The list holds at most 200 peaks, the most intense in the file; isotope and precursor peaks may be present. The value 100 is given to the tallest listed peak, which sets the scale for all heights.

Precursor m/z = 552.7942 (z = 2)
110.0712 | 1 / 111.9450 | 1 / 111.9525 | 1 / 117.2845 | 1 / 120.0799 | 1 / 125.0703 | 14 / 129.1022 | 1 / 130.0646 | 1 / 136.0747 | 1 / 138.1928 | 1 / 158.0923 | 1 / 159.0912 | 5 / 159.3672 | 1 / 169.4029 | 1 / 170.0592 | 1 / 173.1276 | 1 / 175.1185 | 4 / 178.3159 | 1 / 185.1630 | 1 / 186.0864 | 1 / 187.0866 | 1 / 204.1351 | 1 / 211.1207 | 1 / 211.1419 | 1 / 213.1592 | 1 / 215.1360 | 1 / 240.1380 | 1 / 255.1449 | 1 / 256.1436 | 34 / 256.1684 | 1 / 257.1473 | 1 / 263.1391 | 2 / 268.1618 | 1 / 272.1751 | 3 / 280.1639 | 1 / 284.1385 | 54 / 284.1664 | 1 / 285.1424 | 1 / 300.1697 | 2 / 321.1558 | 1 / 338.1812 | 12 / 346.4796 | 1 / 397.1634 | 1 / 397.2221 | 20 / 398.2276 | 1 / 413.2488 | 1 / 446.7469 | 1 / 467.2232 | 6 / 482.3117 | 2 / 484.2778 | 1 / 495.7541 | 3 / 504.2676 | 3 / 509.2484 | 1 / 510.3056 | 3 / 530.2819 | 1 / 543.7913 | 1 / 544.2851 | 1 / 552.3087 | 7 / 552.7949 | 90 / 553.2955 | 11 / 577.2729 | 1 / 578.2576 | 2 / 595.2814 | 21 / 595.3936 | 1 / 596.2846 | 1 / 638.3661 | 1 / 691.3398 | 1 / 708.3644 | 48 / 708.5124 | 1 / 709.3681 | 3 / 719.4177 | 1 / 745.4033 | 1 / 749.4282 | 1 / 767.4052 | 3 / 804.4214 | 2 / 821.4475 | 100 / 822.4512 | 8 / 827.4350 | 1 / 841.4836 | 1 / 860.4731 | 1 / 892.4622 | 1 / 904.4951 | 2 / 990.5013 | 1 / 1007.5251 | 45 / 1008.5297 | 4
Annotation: 136.0747 is immonium Y, 158.0923 is y1-NH3+, 159.0912 is immonium W, 175.1185 is y1+, 256.1436 is a2+, 257.1473 is a2+ iso1, 272.1751 is internal-WL-CO, 284.1385 is b2+, 285.1424 is b2+ iso1, 300.1697 is internal-WL, 321.1558 is y2-NH3+, 338.1812 is y2+, 397.2221 is b3+, 398.2276 is b3+ iso1, 467.2232 is y3+, 482.3117 is a4+, 484.2778 is internal-LLQE, 495.7541 is y7-NH3++, 504.2676 is y7++, 510.3056 is b4+, 543.7913 is precursor-H2O++, 544.2851 is precursor-NH3++, 552.7949 is precursor++, 553.2955 is precursor++ iso1, 577.2729 is y4-H2O+, 578.2576 is y4-NH3+, 595.2814 is y4+, 596.2846 is y4+ iso1, 638.3661 is b5+, 691.3398 is y5-NH3+, 708.3644 is y5+, 709.3681 is y5+ iso1, 767.4052 is b6+, 804.4214 is y6-NH3+, 821.4475 is y6+, 822.4512 is y6+ iso1, 990.5013 is y7-NH3+, 1007.5251 is y7+, 1008.5297 is y7+ iso1
Top candidate: PWLLQEYR
Estimated confidence: 0.99
Modifications: none; Chemical formula: C53H77N13O13; Monoisotopic mass: 1103.5764 Da; Mass error: -2.3 ppm; Observed mass: 1103.574 Da; Order not shown by the fragments: none

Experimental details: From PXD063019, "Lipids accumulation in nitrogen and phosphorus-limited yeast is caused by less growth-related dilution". The study covers Yarrowia lipolytica and Rhodotorula toruloides. Cryomilled cells lysed in SDS, reduced, NEM-alkylated, methanol-chloroform precipitated, UPS2 spiked, LysC/trypsin digested, medium-pH reverse-phase fractionated into 24 fractions; label-free DDA on nLC-1200 with Orbitrap Fusion Lumos, 90-min gradient. Protease: trypsin. The experiment used HCD for fragmentation.